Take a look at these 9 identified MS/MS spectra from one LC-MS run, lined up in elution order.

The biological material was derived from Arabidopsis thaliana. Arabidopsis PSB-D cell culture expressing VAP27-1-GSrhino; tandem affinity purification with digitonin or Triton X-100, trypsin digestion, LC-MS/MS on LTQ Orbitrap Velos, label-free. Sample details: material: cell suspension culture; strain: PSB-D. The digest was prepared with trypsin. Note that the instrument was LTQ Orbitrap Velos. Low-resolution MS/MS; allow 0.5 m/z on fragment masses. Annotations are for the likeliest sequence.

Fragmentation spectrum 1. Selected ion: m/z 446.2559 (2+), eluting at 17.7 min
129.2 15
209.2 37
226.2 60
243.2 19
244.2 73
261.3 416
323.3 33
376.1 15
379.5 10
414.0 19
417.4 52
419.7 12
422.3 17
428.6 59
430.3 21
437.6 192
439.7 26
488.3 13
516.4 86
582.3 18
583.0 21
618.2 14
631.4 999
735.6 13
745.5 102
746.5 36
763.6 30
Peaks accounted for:
| m/z | ion |
|---|---|
| 261.3 | y2 +NK |
| 417.4 | b3 +RFI |
| 516.4 | b4 +V |
| 631.4 | b5 +D |
| 745.5 | b6 +N |
| 243.2 | y2-H2O |
| 244.2 | y2-NH3 |
| 437.6 | parent-H2O²⁺ |
| 746.5 | b6 iso1 |
ID: RFIVDNK
Estimated probability: 99%
Other candidates: none close

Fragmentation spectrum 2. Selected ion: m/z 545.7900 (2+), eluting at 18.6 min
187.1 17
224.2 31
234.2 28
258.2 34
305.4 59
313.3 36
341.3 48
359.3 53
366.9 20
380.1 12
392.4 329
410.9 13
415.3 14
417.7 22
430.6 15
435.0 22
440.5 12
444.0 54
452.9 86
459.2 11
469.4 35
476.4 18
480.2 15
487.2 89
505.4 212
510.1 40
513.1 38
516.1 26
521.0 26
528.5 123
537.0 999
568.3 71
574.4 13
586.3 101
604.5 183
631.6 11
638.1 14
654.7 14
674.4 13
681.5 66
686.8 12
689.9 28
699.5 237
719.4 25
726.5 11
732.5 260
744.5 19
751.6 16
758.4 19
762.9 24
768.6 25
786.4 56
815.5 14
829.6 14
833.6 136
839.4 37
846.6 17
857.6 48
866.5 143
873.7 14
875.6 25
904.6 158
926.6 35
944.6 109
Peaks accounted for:
| m/z | ion |
|---|---|
| 234.2 | y2 +SK |
| 305.4 | y3 +A |
| 392.4 | y4 +S |
| 505.4 | y5 +I |
| 604.5 | y6 +V |
| 732.5 | y7 +Q |
| 366.9 | y7²⁺ |
| 833.6 | y8 +T |
| 904.6 | y9 +A |
| 452.9 | y9²⁺ |
| 258.2 | b3 +ADA |
| 359.3 | b4 +T |
| 487.2 | b5 +Q |
| 586.3 | b6 +V |
| 699.5 | b7 +I |
| 786.4 | b8 +S |
| 857.6 | b9 +A |
| 944.6 | b10 +S |
| 341.3 | b4-H2O |
| 469.4 | b5-H2O |
| 568.3 | b6-H2O |
| 681.5 | b7-H2O |
| 768.6 | b8-H2O |
| 926.6 | b10-H2O |
| 537.0 | parent-H2O²⁺ |
ID: ADATQVISASK
Estimated probability: 99%
Other candidates: none close

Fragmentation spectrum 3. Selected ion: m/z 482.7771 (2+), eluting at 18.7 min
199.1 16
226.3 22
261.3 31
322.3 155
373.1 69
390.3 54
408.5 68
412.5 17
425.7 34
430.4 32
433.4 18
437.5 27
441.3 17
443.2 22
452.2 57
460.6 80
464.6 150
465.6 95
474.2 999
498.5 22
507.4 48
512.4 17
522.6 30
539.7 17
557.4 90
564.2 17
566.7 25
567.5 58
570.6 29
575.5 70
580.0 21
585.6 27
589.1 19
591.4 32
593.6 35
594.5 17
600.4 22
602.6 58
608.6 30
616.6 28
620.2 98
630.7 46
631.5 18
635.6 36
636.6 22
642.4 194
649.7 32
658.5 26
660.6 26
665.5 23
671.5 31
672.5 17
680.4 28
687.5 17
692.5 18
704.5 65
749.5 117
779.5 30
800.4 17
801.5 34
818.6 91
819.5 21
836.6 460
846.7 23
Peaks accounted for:
| m/z | ion |
|---|---|
| 261.3 | y2 +NK |
| 408.5 | y3 +F |
| 507.4 | y4 +V |
| 749.5 | y6 +EL |
| 836.6 | y7 +S |
| 557.4 | b5 |
| 704.5 | b6 +F |
| 818.6 | b7 +N |
| 390.3 | y3-H2O |
| 801.5 | b7-NH3 |
| 430.4 | a4 |
| 474.2 | parent-H2O²⁺ |
ID: KSELVFNK
Estimated probability: 99%
Other candidates: none close

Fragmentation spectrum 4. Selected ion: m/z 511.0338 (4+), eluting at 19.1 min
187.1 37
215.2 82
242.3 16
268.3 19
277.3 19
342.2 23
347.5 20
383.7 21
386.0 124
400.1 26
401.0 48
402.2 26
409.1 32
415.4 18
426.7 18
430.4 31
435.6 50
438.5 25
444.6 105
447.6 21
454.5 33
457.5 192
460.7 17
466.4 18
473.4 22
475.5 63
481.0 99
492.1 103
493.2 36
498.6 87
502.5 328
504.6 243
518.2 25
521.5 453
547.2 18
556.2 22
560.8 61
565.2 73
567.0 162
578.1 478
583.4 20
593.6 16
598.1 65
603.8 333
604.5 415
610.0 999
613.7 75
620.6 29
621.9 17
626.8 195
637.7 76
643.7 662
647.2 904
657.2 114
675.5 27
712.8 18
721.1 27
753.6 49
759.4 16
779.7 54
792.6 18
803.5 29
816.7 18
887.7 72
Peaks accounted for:
| m/z | ion |
|---|---|
| 457.5 | y7²⁺ |
| 521.5 | y8²⁺ +Q |
| 578.1 | y9²⁺ +I |
| 386.0 | y9³⁺ |
| 657.2 | y11²⁺ +SA |
| 721.1 | y12²⁺ +Q |
| 481.0 | y12³⁺ |
| 567.0 | y14³⁺ +EK |
| 610.0 | y15³⁺ +E |
| 643.7 | y16³⁺ +T |
| 215.2 | b2 +LT |
| 444.6 | b8²⁺ |
| 187.1 | a2 |
| 492.1 | b9-H2O²⁺ or b9-NH3²⁺ |
ID: LTEEKQSAIQLNNRLQR
Estimated probability: 99%
Other candidates: none close

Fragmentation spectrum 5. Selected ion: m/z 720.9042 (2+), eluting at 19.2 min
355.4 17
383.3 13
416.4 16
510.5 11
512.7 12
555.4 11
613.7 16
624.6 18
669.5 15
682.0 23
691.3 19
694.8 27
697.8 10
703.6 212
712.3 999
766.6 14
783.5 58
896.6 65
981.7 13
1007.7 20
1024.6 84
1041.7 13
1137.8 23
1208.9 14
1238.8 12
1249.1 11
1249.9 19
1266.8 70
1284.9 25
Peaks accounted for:
| m/z | ion |
|---|---|
| 416.4 | y3 +LQR |
| 1266.8 | b11 |
| 783.5 | y6-NH3 |
| 896.6 | y7-NH3 |
| 1024.6 | y8-NH3 |
| 1137.8 | y9-NH3 |
| 712.3 | parent-H2O²⁺ |
ID: QSAIQLNNRLQR
Estimated probability: 90%
Other candidates: none close

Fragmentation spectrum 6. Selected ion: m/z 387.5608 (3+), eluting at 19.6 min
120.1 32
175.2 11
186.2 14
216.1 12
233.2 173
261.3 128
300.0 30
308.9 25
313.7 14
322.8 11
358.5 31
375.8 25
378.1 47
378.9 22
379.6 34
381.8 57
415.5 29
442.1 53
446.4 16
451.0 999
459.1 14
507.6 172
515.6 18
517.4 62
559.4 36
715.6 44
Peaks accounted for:
| m/z | ion |
|---|---|
| 517.4 | y4 |
| 715.6 | y6 +PT |
| 358.5 | y6²⁺ |
| 415.5 | y7²⁺ +N |
| 451.0 | y8²⁺ +A |
| 507.6 | y9²⁺ +L |
| 261.3 | b2 +FL |
| 446.4 | b4 +AN |
| 233.2 | a2 |
| 381.8 | parent-H2O³⁺ |
ID: FLANPTEIKK
Estimated probability: 98%
Other candidates: none close

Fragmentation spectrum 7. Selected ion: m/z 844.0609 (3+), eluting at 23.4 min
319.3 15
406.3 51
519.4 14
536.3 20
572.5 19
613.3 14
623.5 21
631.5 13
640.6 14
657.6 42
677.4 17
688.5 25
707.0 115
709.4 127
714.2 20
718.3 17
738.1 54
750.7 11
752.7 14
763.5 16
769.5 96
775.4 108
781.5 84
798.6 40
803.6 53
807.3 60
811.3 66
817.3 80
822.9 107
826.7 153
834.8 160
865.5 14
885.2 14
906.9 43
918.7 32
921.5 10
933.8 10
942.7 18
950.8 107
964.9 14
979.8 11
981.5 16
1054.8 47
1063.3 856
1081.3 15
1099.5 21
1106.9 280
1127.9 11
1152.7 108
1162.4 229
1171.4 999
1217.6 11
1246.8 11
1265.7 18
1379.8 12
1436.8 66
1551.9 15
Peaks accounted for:
| m/z | ion |
|---|---|
| 707.0 | y14²⁺ |
| 807.3 | y16²⁺ +SI |
| 906.9 | y18²⁺ +EA |
| 950.8 | y19²⁺ +S |
| 1063.3 | y21²⁺ +PQ |
| 709.4 | y21³⁺ |
| 1106.9 | y22²⁺ +S |
| 1171.4 | y23²⁺ +E |
| 781.5 | y23³⁺ |
| 406.3 | b3 +(ac)-M(ox)ES |
| 775.4 | y23-H2O³⁺ or y23-NH3³⁺ |
| 1162.4 | y23-H2O²⁺ or y23-NH3²⁺ |
ID: (ac)-M(ox)ESPQSEASIVNGSIHLNGSGETK
Estimated probability: 90%
Other candidates: none close

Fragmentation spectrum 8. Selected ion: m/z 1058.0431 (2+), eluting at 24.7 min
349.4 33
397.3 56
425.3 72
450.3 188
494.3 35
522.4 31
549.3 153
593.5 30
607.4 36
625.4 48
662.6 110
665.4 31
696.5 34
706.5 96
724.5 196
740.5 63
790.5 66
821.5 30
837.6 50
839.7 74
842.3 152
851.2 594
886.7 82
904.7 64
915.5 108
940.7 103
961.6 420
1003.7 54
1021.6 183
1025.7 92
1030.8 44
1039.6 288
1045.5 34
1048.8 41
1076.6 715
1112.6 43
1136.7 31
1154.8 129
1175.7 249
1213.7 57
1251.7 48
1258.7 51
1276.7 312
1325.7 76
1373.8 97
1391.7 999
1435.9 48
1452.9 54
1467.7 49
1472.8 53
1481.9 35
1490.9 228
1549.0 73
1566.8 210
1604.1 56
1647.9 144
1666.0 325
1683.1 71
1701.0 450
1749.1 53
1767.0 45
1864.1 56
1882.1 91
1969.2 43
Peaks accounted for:
| m/z | ion |
|---|---|
| 349.4 | y3 +DSK |
| 450.3 | y4 +T |
| 549.3 | y5 +V |
| 662.6 | y6 +I |
| 790.5 | y7 +Q |
| 904.7 | y8 +N |
| 961.6 | y9 +G |
| 1076.6 | y10 +D |
| 1175.7 | y11 +V |
| 1276.7 | y12 +T |
| 1391.7 | y13 +D |
| 1490.9 | y14 +V |
| 1701.0 | y16 +PL |
| 851.2 | y16²⁺ |
| 915.5 | y17²⁺ +E |
| 625.4 | b6 |
| 724.5 | b7 +V |
| 839.7 | b8 +D |
| 940.7 | b9 +T |
| 1039.6 | b10 +V |
| 1154.8 | b11 +D |
| 1325.7 | b13 +GN |
| 1566.8 | b15 +QI |
| 1666.0 | b16 +V |
| 1767.0 | b17 +T |
| 1882.1 | b18 +D |
| 1969.2 | b19 +S |
| 886.7 | y8-H2O |
| 1258.7 | y12-H2O |
| 1373.8 | y13-H2O |
| 1472.8 | y14-H2O |
| 1683.1 | y16-H2O |
| 397.3 | b4-H2O |
| 494.3 | b5-H2O |
| 607.4 | b6-H2O |
| 706.5 | b7-H2O |
| 821.5 | b8-H2O |
| 1021.6 | b10-H2O |
| 1136.7 | b11-H2O |
| 1435.9 | b14-H2O |
| 1549.0 | b15-H2O |
| 1647.9 | b16-H2O |
| 1749.1 | b17-H2O |
| 1864.1 | b18-H2O |
ID: AITEPLVDTVDGNQIVTDSK
Estimated probability: 99%
Other candidates: none close

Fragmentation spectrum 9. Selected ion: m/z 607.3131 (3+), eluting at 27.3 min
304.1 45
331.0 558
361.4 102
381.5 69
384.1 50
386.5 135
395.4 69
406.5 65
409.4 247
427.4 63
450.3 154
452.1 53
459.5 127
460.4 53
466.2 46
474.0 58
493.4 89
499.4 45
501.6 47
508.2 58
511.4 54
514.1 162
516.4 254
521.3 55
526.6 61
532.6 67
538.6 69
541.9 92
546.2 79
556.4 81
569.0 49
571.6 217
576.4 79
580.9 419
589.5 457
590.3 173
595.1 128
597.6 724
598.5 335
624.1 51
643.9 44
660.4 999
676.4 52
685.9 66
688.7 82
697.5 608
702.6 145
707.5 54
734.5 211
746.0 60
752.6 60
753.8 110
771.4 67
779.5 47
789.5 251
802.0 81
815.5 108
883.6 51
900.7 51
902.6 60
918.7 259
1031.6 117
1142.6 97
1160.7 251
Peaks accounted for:
| m/z | ion |
|---|---|
| 450.3 | y3 +M(ox)QR |
| 660.4 | y5 +PI |
| 331.0 | y5²⁺ |
| 902.6 | y7 +LE |
| 624.1 | y10²⁺ +QSE |
| 697.5 | y11²⁺ +F |
| 753.8 | y12²⁺ +I |
| 427.4 | b4 |
| 702.6 | b6 +FQ |
| 918.7 | b8 +SE |
| 1160.7 | b10 +LE |
| 580.9 | b10²⁺ |
| 685.9 | b12²⁺ +PI |
| 409.4 | b4-H2O |
| 556.4 | b5-H2O |
| 516.4 | y8²⁺ or b9²⁺ |
| 789.5 | y6 or b7 |
| 1031.6 | y8 or b9 |
ID: ELAIFQSELEPIM(ox)QR
Estimated probability: 99%
Other candidates: none close